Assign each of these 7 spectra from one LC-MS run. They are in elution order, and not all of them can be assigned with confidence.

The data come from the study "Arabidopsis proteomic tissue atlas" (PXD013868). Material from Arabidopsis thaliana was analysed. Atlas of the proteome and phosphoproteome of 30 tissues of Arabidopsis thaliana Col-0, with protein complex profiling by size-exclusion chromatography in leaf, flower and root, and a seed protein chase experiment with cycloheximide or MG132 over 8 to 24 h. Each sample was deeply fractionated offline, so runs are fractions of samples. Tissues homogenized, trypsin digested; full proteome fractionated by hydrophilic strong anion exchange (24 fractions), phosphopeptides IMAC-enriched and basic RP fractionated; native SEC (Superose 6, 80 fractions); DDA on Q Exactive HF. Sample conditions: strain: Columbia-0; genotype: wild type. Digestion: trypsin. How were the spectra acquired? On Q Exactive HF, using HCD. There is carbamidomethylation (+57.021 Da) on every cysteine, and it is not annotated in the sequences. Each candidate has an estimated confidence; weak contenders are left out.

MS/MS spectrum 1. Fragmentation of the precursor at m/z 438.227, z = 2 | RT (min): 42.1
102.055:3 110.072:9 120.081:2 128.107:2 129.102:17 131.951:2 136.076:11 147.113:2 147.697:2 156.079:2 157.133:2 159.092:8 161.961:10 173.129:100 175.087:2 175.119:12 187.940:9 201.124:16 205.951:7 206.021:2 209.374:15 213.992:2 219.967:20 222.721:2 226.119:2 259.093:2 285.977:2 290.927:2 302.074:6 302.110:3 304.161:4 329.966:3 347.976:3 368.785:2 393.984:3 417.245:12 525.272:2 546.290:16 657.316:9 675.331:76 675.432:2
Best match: SIEELER - very likely, 85%
Modified residues: none; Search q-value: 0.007
Peak labels: 175.119 y1; 304.161 y2; 417.245 y3; 546.290 y4; 675.331 y5; 201.124 b2; 657.316 y5-H2O; 173.129 a2; 259.093 int EE; 102.055 immonium E

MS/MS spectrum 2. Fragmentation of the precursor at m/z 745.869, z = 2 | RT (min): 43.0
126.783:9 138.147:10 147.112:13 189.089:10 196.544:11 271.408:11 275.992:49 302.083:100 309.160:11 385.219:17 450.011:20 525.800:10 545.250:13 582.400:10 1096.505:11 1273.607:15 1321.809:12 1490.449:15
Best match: no confident match

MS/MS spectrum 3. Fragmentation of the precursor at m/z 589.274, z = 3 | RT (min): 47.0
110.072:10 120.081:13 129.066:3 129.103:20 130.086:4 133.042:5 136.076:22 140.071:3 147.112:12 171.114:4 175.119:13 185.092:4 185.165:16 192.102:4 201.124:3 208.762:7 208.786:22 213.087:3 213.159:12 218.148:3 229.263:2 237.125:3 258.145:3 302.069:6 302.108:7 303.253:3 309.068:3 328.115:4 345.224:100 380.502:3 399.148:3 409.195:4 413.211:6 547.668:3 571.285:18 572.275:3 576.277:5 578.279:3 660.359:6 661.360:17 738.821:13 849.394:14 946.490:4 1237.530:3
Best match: LGTEQSSDVCLYHEK - very likely, 90%
Modified residues: only the fixed ones; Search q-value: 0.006
Peak labels: 147.112 y1; 413.211 y3; 576.277 y4; 849.394 y6; 1237.530 y10; 171.114 b2; 129.103 y1-H2O; 130.086 y1-NH3; 258.145 y2-H2O; 738.821 y12-H2O²⁺; 110.072 immonium H; 133.042 immonium C(cam); 136.076 immonium Y

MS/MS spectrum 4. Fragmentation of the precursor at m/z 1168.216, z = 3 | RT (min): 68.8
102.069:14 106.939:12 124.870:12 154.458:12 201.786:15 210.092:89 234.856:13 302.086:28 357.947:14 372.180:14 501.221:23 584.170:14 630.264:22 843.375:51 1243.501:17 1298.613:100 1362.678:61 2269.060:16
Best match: unassigned

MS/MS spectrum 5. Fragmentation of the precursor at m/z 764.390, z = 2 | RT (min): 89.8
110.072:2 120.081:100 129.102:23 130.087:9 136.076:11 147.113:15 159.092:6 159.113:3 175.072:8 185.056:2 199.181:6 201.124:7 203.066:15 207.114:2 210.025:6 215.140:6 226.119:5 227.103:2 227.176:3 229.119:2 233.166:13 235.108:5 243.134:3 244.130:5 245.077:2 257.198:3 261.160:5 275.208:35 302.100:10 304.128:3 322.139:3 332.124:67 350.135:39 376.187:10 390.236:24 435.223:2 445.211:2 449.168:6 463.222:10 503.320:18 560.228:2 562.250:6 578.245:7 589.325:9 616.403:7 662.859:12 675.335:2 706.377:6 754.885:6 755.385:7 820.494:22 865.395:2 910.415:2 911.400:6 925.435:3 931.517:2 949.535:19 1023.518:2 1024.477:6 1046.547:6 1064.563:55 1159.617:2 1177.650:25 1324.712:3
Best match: unidentified

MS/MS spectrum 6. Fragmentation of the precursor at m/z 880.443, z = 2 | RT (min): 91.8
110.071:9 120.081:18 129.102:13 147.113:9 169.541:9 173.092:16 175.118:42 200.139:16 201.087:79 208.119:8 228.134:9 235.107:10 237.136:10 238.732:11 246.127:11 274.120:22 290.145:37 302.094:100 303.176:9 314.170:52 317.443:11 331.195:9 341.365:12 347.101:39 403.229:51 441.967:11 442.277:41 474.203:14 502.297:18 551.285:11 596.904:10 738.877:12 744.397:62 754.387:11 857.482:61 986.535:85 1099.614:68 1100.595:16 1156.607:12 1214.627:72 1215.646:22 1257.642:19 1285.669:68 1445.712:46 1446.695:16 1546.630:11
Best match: unknown

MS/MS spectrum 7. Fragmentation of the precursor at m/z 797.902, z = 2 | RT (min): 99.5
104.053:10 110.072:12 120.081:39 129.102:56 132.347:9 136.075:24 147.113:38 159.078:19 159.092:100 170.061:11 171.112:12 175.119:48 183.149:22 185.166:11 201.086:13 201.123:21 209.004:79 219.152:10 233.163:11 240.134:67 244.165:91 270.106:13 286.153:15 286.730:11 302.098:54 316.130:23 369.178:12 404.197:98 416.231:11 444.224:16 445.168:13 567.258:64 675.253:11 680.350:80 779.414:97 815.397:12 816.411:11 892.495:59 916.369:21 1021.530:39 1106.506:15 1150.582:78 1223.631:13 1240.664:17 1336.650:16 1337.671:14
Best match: no confident match